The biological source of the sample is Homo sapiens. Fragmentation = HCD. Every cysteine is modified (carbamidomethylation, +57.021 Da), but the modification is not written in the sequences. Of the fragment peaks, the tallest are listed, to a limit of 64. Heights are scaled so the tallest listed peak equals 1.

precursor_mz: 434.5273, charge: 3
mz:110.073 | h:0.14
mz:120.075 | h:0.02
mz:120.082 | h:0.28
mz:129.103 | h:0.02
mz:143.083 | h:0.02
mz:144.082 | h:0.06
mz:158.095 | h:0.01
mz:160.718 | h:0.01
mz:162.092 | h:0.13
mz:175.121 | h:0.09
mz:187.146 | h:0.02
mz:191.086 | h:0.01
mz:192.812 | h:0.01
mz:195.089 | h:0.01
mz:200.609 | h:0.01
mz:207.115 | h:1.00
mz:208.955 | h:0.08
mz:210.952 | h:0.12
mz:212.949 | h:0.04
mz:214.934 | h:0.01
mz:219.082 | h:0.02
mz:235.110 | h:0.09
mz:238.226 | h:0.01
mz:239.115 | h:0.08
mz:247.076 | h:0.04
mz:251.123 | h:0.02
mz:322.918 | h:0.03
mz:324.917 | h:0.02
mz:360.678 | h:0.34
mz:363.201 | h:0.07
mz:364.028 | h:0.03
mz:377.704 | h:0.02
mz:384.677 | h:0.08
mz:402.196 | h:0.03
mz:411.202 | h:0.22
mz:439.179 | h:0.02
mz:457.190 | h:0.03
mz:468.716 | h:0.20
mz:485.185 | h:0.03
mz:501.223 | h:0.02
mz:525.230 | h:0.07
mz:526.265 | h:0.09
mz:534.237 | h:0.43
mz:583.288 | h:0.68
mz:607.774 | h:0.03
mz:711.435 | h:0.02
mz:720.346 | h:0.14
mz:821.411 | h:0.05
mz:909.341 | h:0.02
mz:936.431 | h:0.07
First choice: SFMDTHGYSTR
Reliability: 0.99
PTMs: none
Formula: C55H80N16O19S
Mass error: +7.2 ppm
Cleavages seen: 9 of 10
Source protein: Receptor-type tyrosine-protein phosphatase U (PTPRU, Q92729)
Species: Homo sapiens
Measured neutral mass: 1300.560 Da
Identified fragments:
mz,ion
110.07,H immonium
120.08,F immonium
158.10,y1-NH3
175.12,y1
195.09,int HG
207.12,a2
219.08,int MD-CO
235.11,b2
239.12,int TH
247.08,int MD
360.68,y6^2
363.20,y3
402.20,y7-H2O^2
411.20,y7^2
468.72,y8^2
485.19,int MDTH
525.23,y9-H2O^2
526.27,y4
534.24,y9^2
583.29,y5
607.77,y10^2
720.35,y6
936.43,y8